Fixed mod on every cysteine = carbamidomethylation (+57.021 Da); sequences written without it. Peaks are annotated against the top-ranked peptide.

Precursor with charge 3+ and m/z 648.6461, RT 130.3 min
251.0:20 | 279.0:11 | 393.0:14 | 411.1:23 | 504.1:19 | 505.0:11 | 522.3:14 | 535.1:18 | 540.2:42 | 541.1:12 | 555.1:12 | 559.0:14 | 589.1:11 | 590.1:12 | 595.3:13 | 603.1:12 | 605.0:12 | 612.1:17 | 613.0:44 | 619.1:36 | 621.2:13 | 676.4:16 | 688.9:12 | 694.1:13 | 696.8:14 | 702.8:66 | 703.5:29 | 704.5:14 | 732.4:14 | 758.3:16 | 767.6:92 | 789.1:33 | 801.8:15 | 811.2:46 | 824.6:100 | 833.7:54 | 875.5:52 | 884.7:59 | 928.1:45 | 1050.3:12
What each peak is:
ion	m/z
y4+	411.1
y5+ +E	540.2
y16++	833.7
b2+ +DY	279.0
b10+	1050.3
b11++ +K	590.1
b13++ +LL	702.8
b14++ +E	767.6
b15++ +S	811.2
b16++ +F	884.7
b17++ +S	928.1
y5-H2O+	522.3
b13-H2O++	694.1
b16-H2O++	875.5
a2+	251.0
y5+ isotope	541.1
Ranked matches:
1) DYGEDSAALQKLLESFSA, highly likely
Molecular formula: C85H130N20O32 | Theoretical neutral mass: 1942.9160 Da | Matched intensity: 53% | Bonds covered: 8 of 17 | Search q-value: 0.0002 | From protein: Small ribosomal subunit protein eS12A (rps1201, O14062) | Protein's organism: Schizosaccharomyces pombe | Measured neutral mass: 1942.916 Da | Order taken from the database: D1-Y2, G3-Q10

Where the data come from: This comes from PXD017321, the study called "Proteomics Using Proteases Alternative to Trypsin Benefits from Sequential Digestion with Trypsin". organism=Schizosaccharomyces pombe OY26. Sample conditions: strain: oy26; material: whole cell lysate; extract: in-gel digest with AspN. Proteins were cut into peptides with Asp-N. Acquisition: CID on LTQ Orbitrap Elite. Fragments were measured at unit resolution, so match them within 0.5 m/z.